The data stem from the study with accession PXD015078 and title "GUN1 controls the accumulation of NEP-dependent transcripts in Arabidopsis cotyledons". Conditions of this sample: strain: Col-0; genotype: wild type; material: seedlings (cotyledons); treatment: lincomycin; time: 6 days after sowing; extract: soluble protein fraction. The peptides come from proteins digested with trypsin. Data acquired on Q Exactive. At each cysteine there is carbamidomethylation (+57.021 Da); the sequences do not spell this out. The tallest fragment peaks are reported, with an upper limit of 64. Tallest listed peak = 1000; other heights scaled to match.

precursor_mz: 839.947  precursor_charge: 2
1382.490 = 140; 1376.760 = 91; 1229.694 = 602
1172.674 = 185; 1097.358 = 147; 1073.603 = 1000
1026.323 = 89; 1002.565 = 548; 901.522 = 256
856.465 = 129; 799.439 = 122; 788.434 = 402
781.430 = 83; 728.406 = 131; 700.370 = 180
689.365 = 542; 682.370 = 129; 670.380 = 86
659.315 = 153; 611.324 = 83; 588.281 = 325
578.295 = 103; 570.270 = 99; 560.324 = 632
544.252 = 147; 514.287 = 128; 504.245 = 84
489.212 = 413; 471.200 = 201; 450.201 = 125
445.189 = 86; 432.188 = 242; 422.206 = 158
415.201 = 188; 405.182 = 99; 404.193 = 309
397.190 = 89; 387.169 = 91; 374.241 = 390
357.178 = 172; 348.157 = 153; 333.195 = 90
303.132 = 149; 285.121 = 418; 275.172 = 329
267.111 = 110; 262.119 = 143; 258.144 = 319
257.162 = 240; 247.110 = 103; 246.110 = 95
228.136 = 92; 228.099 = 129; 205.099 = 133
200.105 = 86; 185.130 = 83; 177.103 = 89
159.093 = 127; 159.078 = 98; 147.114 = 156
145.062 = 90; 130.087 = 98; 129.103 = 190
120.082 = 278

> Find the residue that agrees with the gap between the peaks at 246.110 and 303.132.
Subtraction gives 57.022, which matches the residue mass of glycine (G) (57.021).

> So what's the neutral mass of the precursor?
1677.879 Da = 2 × (m/z − 1.00728).

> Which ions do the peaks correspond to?
Imm-F: 120.08
y1-H2O: 129.10
y1-NH3: 130.09
b2: 145.06
y1: 147.11
int GT: 159.08
Imm-W: 159.09
int GF-CO: 177.10
int GF: 205.10
b3-H2O: 228.10
int VQ: 228.14
b3: 246.11
y2-H2O: 257.16
y2-NH3: 258.14
int GFG: 262.12
y2: 275.17
b4-H2O: 285.12
b4: 303.13
y3: 374.24
int VEW-H2O: 397.19
int VEW: 415.20
a5: 422.21
b5-H2O: 432.19
b5: 450.20
b6-H2O: 489.21
y4: 560.32
b7-H2O: 588.28
b8-H2O: 659.32
y5: 689.37
y6: 788.43
y7: 901.52
y8: 1002.57
y9: 1073.60
y10: 1172.67
y11: 1229.69
y12: 1376.76

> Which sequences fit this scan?
SGTGFGVATLVEWVQK
Certainty: near certain

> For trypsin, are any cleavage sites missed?
Count: 0.

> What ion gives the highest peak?
m/z 1073.603, ion y9, the last 9 residues (ATLVEWVQK), charge 1+.